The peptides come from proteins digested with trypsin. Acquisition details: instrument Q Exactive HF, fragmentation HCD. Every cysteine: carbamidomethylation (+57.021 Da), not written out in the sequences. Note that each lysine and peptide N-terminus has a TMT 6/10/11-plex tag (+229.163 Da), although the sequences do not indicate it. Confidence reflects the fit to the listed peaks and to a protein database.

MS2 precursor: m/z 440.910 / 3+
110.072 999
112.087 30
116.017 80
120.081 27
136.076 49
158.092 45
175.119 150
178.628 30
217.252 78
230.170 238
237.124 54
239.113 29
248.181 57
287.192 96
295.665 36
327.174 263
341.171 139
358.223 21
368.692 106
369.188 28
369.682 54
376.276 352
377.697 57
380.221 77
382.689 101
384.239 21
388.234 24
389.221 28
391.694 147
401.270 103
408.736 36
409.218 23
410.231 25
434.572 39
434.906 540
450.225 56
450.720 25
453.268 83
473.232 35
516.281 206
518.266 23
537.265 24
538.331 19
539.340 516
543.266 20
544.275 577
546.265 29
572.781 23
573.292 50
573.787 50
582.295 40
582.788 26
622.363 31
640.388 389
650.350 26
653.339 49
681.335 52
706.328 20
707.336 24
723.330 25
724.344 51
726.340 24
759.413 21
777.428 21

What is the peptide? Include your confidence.
GPCHTYK, 99%

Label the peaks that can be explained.
110.072: immonium H, 544.275: b3, 434.906: precursor-H2O 3+, 539.340: y2, 640.388: y3, 376.276: y1, 230.170: cleaved tag, 516.281: a3, 391.694: b5 2+, 341.171: b4 2+, 382.689: b5-H2O 2+, 287.192: b1, 380.221: y4-H2O 2+, 681.335: b4, 136.076: immonium Y, 653.339: a4, 239.113: internal HT

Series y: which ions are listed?
y1, y2 and y3.

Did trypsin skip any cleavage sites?
There are none.